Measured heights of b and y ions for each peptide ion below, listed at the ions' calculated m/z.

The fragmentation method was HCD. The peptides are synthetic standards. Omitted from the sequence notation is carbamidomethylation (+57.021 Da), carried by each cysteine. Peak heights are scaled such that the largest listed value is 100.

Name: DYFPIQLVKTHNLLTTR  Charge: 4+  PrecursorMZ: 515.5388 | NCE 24
279.098 = 16 = b2+
426.166 = 3 = b3+
490.298 = 2 = y4+
512.979 = 2 = y13+++
542.317 = 2 = y9++
545.330 = 76 = y14+++
591.851 = 2 = y10++
594.353 = 100 = y15+++
648.393 = 4 = y11++
712.423 = 7 = y12++
768.965 = 3 = y13++

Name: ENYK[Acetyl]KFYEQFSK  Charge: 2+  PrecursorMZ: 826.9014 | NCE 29
147.113 = 21 = y1+
234.145 = 60 = y2+
244.093 = 42 = b2+
381.213 = 40 = y3+
407.156 = 15 = b3+
509.272 = 25 = y4+
538.774 = 3 = y8++
572.769 = 2 = b8++
577.262 = 17 = b4+
623.827 = 28 = y9++
636.798 = 4 = b9++
638.314 = 25 = y5+
705.357 = 52 = b5+
710.333 = 4 = b10++
753.849 = 9 = b11++
762.380 = 30 = y11++
801.378 = 52 = y6+
852.425 = 16 = b6+
948.446 = 100 = y7+
1015.488 = 10 = b7+
1076.541 = 87 = y8+
1144.531 = 13 = b8+
1246.647 = 32 = y9+
1272.589 = 7 = b9+
1409.710 = 12 = y10+
1419.658 = 4 = b10+
1506.690 = 2 = b11+

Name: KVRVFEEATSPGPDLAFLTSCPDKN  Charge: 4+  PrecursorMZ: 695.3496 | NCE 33
133.061 = 100 = y1+
237.121 = 6 = y4++
261.156 = 30 = y2+
317.137 = 3 = y5++
360.653 = 2 = y6++
376.183 = 6 = y3+
380.229 = 2 = b6++
384.272 = 2 = b3+
411.177 = 4 = y7++
444.751 = 4 = b7++
467.719 = 2 = y8++
473.235 = 67 = y4+
483.340 = 2 = b4+
505.260 = 10 = b14+++
530.793 = 10 = b9++
542.954 = 15 = b15+++
566.633 = 8 = b16+++
574.309 = 22 = b10++
622.835 = 3 = b11++
630.409 = 2 = b5+
633.266 = 20 = y5+
651.346 = 24 = b12++
699.872 = 2 = b13++
720.298 = 26 = y6+
757.386 = 67 = b14++
759.451 = 4 = b6+
813.928 = 23 = b15++
821.346 = 49 = y7+
849.446 = 52 = b16++
888.494 = 5 = b7+
922.981 = 17 = b17++
934.430 = 18 = y8+
959.531 = 6 = b8+
979.523 = 3 = b18++
1060.579 = 4 = b9+
1081.498 = 14 = y9+
1147.611 = 15 = b10+
1152.535 = 5 = y10+
1301.685 = 2 = b12+

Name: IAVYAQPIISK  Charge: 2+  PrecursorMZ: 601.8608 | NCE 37
147.113 = 6 = y1+
185.128 = 100 = b2+
234.145 = 24 = y2+
284.197 = 15 = b3+
347.229 = 29 = y3+
460.313 = 2 = y4+
545.319 = 2 = y10++
557.366 = 97 = y5+
685.424 = 5 = y6+
756.461 = 30 = y7+
919.525 = 34 = y8+
1018.593 = 12 = y9+
1089.630 = 9 = y10+

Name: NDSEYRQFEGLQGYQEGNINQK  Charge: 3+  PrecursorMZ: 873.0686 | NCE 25
147.113 = 9 = y1+
230.077 = 22 = b2+
275.171 = 10 = y2+
317.109 = 4 = b3+
389.214 = 47 = y3+
446.152 = 5 = b4+
465.736 = 12 = y8++
502.298 = 15 = y4+
520.725 = 2 = b8++
547.267 = 8 = y9++
575.778 = 3 = y10++
585.247 = 10 = b9++
609.215 = 2 = b5+
613.757 = 42 = b10++
616.341 = 7 = y5+
639.807 = 26 = y11++
670.299 = 19 = b11++
673.363 = 53 = y6+
696.349 = 3 = y12++
724.860 = 7 = y13++
734.329 = 22 = b12++
762.839 = 49 = b13++
765.316 = 11 = b6+
789.381 = 3 = y14++
802.405 = 58 = y7+
844.371 = 13 = b14++
893.375 = 11 = b7+
908.400 = 9 = b15++
930.464 = 55 = y8+
972.922 = 14 = b16++
1004.995 = 9 = y17++
1040.443 = 20 = b8+
1058.454 = 6 = b18++
1086.527 = 14 = y18++
1093.527 = 30 = y9+
1114.996 = 19 = b19++
1150.549 = 100 = y10+
1169.486 = 43 = b9+
1194.564 = 22 = y20++
1226.507 = 40 = b10+
1278.607 = 27 = y11+
1339.591 = 56 = b11+
1448.713 = 5 = y13+
1467.650 = 24 = b12+
1524.671 = 14 = b13+
1687.735 = 10 = b14+

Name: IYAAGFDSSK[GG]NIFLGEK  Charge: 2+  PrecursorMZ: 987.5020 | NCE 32
147.113 = 23 = y1+
276.155 = 7 = y2+
277.155 = 100 = b2+
333.177 = 72 = y3+
348.192 = 71 = b3+
419.229 = 9 = b4+
446.261 = 49 = y4+
476.250 = 4 = b5+
575.317 = 4 = y9++
593.329 = 68 = y5+
623.319 = 4 = b6+
676.346 = 5 = y11++
706.413 = 19 = y6+
738.346 = 4 = b7+
749.880 = 4 = y12++
778.391 = 8 = y13++
813.910 = 15 = y14++
820.456 = 35 = y7+
849.428 = 10 = y15++
849.928 = 8 = b15++
930.960 = 5 = y16++
1062.594 = 13 = y8+
1149.626 = 20 = y9+
1236.658 = 36 = y10+
1351.685 = 37 = y11+
1498.754 = 14 = y12+
1555.775 = 28 = y13+
1626.812 = 14 = y14+
1697.849 = 9 = y15+
1698.849 = 10 = b15+

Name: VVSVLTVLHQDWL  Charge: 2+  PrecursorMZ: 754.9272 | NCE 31
132.102 = 9 = y1+
199.144 = 100 = b2+
286.176 = 60 = b3+
318.181 = 19 = y2+
385.245 = 18 = b4+
433.208 = 1 = y3+
498.329 = 8 = b5+
561.267 = 9 = y4+
596.340 = 1 = b11++
599.376 = 6 = b6+
689.380 = 4 = b12++
698.326 = 57 = y5+
811.410 = 33 = y6+
910.478 = 19 = y7+
948.588 = 3 = b9+
1011.526 = 52 = y8+
1076.646 = 4 = b10+
1124.610 = 44 = y9+
1191.673 = 33 = b11+
1223.678 = 10 = y10+
1310.710 = 56 = y11+
1377.753 = 2 = b12+
1409.779 = 3 = y12+

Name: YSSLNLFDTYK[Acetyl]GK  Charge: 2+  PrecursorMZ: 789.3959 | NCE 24
147.113 = 2 = y1+
204.134 = 17 = y2+
251.103 = 12 = b2+
338.135 = 10 = b3+
374.240 = 12 = y3+
451.219 = 4 = b4+
537.303 = 9 = y4+
564.290 = 3 = y9++
565.262 = 9 = b5+
620.832 = 2 = y10++
638.351 = 16 = y5+
664.348 = 6 = y11++
678.346 = 12 = b6+
707.864 = 3 = y12++
753.378 = 42 = y6+
825.414 = 3 = b7+
900.446 = 100 = y7+
940.441 = 2 = b8+
1013.530 = 37 = y8+
1127.573 = 58 = y9+
1240.657 = 10 = y10+
1327.689 = 16 = y11+
1374.658 = 3 = b11+
1414.721 = 5 = y12+

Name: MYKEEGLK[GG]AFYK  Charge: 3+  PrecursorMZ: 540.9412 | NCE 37
147.113 = 72 = y1+
295.111 = 7 = b2+
310.176 = 96 = y2+
457.245 = 49 = y3+
528.282 = 100 = y4+
552.249 = 13 = b4+
663.856 = 24 = y10++
738.313 = 8 = b6+
745.388 = 10 = y11++
770.420 = 47 = y5+
851.397 = 18 = b7+
883.504 = 13 = y6+
940.525 = 23 = y7+
1069.568 = 20 = y8+
1198.610 = 37 = y9+